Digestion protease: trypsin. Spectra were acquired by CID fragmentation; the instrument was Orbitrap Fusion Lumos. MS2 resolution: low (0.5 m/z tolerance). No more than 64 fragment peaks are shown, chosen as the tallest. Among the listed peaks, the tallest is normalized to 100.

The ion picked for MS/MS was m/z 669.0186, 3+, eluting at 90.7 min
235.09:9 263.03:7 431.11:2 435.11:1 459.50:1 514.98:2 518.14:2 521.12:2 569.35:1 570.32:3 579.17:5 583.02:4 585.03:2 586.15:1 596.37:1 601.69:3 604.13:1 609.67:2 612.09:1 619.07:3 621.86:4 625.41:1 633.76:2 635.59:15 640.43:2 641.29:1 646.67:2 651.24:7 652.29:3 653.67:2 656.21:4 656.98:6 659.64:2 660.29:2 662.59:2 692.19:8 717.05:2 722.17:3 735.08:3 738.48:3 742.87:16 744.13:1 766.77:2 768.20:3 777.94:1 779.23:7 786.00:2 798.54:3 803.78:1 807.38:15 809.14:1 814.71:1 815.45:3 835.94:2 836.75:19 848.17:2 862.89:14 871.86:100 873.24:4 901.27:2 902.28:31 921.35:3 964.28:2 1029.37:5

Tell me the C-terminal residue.
Lysine (K).

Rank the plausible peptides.
YVEETLIQPTFVFGHPK [confident, 99%]

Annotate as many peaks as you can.
1029.37 (y9); 635.59 (y11++ +IQ); 692.19 (y12++ +L); 742.87 (y13++ +T); 807.38 (y14++ +E); 871.86 (y15++ +E); 263.03 (b2 +YV); 521.12 (b4 +EE); 735.08 (b6 +TL); 862.89 (y15-H2O++); 235.09 (a2)

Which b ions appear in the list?
b2, b4 and b6.

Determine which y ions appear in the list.
y9, y11, y12, y13, y14 and y15.

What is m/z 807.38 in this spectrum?
m/z 807.38 is identified as y14++, representing the last 14 residues (ETLIQPTFVFGHPK), charge 2+.